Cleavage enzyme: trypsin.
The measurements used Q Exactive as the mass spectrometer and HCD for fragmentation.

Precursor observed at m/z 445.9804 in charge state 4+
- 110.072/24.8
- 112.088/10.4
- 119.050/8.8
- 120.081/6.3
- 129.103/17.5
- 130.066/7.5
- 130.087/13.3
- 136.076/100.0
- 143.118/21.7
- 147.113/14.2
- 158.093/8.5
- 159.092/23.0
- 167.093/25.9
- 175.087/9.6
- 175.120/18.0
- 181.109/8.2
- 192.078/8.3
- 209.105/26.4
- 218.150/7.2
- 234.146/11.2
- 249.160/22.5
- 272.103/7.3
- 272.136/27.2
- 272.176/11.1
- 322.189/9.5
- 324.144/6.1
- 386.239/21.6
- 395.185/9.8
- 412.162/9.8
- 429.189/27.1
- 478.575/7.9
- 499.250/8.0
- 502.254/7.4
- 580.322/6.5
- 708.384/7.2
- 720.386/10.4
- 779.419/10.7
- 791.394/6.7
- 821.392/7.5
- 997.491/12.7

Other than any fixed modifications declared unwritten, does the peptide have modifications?
Affirmative: carbamidomethylation on H11.

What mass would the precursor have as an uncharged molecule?
It is 1779.892 Da, since (m/z − 1.00728) × 4 gives that value.

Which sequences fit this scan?
#1 YLAHWLSMAQH(cam)PAAK | 0.90

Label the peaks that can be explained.
110.07: imm(H); 129.10: y(1)-H2O; 130.09: y(1)-NH3; 136.08: imm(Y); 147.11: y(1); 159.09: imm(W); 181.11: int AH-CO; 209.11: int AH; 218.15: y(2); 249.16: a(2); 322.19: int LAH; 324.14: int HW; 386.24: y(4); 395.19: int AHW; 478.58: y(12)^3; 499.25: y(9)^2; 502.25: y(13)^3; 580.32: y(5); 708.38: y(6); 779.42: y(7); 997.49: y(9)

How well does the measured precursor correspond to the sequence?
Taking 445.9793 as the calculated m/z, the error equals +2.6 ppm.

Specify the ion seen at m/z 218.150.
The ion y(2) gives the peak at m/z 218.150; it corresponds to the last 2 residues (AK), charge 1+.

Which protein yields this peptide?
Phosphoenolpyruvate carboxykinase, cytosolic [GTP] (PCK1, P35558), residues 493 to 507.